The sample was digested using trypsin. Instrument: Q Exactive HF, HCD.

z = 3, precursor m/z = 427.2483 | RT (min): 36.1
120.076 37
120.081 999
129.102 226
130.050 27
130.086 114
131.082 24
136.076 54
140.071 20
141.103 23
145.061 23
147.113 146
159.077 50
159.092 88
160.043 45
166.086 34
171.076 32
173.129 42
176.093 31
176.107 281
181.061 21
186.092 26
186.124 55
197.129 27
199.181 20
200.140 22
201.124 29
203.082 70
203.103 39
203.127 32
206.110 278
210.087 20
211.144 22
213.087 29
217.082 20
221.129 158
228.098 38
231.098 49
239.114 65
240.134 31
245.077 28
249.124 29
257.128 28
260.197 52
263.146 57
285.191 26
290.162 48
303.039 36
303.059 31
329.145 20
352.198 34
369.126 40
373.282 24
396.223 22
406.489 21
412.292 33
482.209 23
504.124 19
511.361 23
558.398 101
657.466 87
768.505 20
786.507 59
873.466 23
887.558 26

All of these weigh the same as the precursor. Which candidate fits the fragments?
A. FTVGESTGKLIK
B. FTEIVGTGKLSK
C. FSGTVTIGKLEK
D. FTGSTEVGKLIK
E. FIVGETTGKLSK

D, that is, FTGSTEVGKLIK. Matching b and y ions: 5 for A, 2 for B, 2 for C, 8 for D and 1 for E.

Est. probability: 99%
Fragment matches:
Imm-F	120.081
y1-H2O	129.102
y1-NH3	130.086
internal TG-CO	131.082
internal GS	145.061
y1	147.113
internal TG	159.077
internal GK	186.124
internal TE-CO	203.103
internal TE-H2O	213.087
a2	221.129
internal TE	231.098
b2	249.124
y2	260.197
internal VGK	285.191
y3	373.282
internal GKLI	412.292
y5	558.398
y6	657.466
y7-H2O	768.505
y7	786.507
y8	887.558